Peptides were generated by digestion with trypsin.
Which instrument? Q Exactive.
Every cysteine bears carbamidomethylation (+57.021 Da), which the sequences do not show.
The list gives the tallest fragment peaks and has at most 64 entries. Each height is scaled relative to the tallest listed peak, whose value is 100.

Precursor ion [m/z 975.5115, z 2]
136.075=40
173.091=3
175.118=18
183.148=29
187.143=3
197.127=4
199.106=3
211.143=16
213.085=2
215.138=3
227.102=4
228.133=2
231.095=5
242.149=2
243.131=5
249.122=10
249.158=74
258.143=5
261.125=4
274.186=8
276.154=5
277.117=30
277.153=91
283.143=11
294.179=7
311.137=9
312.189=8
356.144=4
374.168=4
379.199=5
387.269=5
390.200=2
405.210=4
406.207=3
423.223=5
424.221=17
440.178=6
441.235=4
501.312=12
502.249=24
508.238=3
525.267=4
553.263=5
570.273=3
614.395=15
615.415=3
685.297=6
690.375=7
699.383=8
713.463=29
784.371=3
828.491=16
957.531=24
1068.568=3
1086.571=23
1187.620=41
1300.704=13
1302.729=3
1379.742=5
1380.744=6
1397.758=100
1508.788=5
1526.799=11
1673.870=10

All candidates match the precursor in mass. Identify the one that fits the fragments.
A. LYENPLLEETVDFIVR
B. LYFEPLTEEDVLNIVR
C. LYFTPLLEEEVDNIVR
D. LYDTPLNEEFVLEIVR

LYFEPLTEEDVLNIVR (B). For the b and y ions, the match counts are 5 for A, 18 for B, 9 for C and 5 for D.

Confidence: high
Peak assignments: 1397.758 = y12+; 277.153 = b2+; 249.158 = a2+; 1187.620 = y10+; 136.075 = Y immonium; 277.117 = internal-FE; 713.463 = y6+; 183.148 = internal-PL-CO; 957.531 = y8+; 1086.571 = y9+; 175.118 = y1+; 424.221 = b3+; 828.491 = y7+; 211.143 = internal-PL; 614.395 = y5+; 1300.704 = y11+; 501.312 = y4+; 283.143 = internal-YF-CO; 1526.799 = y13+; 249.122 = internal-FE-CO; 1673.870 = y14+; 311.137 = internal-YF; 274.186 = y2+; 699.383 = y12++; 312.189 = internal-PLT; 690.375 = y12-H2O++; 294.179 = internal-PLT-H2O; 685.297 = internal-PLTEED; 440.178 = internal-YFE; 1380.744 = y12-H2O+ 13C; 553.263 = b4+; 387.269 = y3+; 1379.742 = y12-H2O+; 231.095 = internal-TE; 1508.788 = y13-H2O+; 525.267 = a4+; 374.168 = internal-FEP; 227.102 = internal-EP; 441.235 = internal-EPLT; 197.127 = internal-LT-H2O; 406.207 = b3-H2O+; 215.138 = internal-LT; 570.273 = internal-PLTEE; 187.143 = internal-LT-CO; 199.106 = internal-EP-CO; 1068.568 = y9-H2O+; 213.085 = internal-TE-H2O; 228.133 = internal-LN